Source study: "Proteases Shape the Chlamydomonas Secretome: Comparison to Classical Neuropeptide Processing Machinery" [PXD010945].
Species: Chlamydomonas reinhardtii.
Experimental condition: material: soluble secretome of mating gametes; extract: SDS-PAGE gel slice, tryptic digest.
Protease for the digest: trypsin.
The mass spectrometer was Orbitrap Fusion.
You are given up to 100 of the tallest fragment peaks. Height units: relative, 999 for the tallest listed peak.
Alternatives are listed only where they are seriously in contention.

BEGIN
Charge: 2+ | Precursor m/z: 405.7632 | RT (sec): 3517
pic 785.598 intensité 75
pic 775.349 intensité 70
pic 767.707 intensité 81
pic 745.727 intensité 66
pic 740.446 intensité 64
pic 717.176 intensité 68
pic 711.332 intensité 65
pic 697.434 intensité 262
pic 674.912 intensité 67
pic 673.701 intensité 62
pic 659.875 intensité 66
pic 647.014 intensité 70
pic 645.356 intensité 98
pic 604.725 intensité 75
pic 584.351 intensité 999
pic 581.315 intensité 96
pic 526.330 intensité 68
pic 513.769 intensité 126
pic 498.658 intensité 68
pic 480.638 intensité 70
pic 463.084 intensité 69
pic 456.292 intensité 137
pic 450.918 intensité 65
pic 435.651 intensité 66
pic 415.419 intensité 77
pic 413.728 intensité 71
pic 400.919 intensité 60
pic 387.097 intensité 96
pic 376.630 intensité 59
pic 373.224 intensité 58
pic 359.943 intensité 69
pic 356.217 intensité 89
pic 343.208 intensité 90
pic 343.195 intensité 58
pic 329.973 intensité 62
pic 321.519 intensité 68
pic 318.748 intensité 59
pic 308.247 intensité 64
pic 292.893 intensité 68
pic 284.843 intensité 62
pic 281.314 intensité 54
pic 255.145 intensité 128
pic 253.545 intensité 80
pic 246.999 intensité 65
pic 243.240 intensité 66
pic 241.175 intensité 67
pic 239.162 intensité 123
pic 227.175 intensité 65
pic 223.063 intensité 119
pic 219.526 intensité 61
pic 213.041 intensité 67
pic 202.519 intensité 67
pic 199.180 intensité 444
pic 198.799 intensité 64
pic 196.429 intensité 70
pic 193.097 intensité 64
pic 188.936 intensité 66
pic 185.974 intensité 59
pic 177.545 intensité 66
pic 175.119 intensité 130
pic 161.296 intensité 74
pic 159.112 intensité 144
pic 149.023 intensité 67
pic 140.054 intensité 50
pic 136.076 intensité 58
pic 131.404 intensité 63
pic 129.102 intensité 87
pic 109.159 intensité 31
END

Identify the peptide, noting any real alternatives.
ILGALAPR (0.98)

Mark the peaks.
y6 (584.351) | a2 (199.180) | y7 (697.434) | y4 (456.292) | y1 (175.119) | y2-NH3 (255.145) | y3 (343.208) | b2 (227.175)

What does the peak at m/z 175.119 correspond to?
Peak m/z 175.119 -> y1: the last residue (R), charge 1+.

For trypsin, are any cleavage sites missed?
No site was missed.

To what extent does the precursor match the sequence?
Theoretical m/z 405.7634; mass error -0.6 ppm.